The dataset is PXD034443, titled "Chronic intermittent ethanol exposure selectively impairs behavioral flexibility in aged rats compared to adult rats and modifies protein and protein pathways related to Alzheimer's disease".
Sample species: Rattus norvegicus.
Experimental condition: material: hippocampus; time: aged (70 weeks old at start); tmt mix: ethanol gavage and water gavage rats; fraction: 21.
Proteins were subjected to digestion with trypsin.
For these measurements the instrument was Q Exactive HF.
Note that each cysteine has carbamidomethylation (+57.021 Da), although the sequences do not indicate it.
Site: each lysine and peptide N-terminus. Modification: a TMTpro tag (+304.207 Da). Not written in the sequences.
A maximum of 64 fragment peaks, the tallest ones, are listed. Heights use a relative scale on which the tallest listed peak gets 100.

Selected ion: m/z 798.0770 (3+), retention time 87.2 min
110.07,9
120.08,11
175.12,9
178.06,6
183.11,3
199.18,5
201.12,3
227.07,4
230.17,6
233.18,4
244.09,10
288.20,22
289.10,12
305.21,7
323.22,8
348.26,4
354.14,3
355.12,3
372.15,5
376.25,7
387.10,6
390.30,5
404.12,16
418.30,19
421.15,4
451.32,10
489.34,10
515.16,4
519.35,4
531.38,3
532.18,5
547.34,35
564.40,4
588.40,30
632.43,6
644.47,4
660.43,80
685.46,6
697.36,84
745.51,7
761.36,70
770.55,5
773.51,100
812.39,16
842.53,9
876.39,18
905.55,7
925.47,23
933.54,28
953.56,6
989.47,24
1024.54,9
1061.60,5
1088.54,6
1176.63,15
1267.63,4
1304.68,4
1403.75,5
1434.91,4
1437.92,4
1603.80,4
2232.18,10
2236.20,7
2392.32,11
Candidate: IELLCQDQVLDPNM(ox)DLR
Match probability: 99%
PTMs: oxidation on M14 | Molecular formula: C95[13C]7H171N25[15N]2O34S2 | Precursor mass error: -0.3 ppm | Explained intensity: 75% | Bonds covered: 13 of 16 | Protein match: WD repeat-containing protein 48 (Wdr48, A6I3Y0) | Protein positions: 638-654 | Precursor neutral mass: 2391.209 Da | Residues whose order the peaks leave open: P12-D15
Explained peaks:
175.12 y1
244.09 internal-QD
288.20 y2
289.10 internal-CQ
305.21 whole tag
372.15 internal-QDQ
390.30 a1
404.12 internal-CQD
418.30 b1
519.35 a2
532.18 internal-CQDQ
547.34 b2
632.43 a3
660.43 b3
697.36 y6-CH4SO
745.51 a4
761.36 y6
773.51 b4
812.39 y7-CH4SO
876.39 y7
905.55 a5
925.47 y8-CH4SO
933.54 b5
989.47 y8
1024.54 y9-CH4SO
1061.60 b6
1088.54 y9
1176.63 b7
1267.63 y11-CH4SO
1304.68 b8
1403.75 b9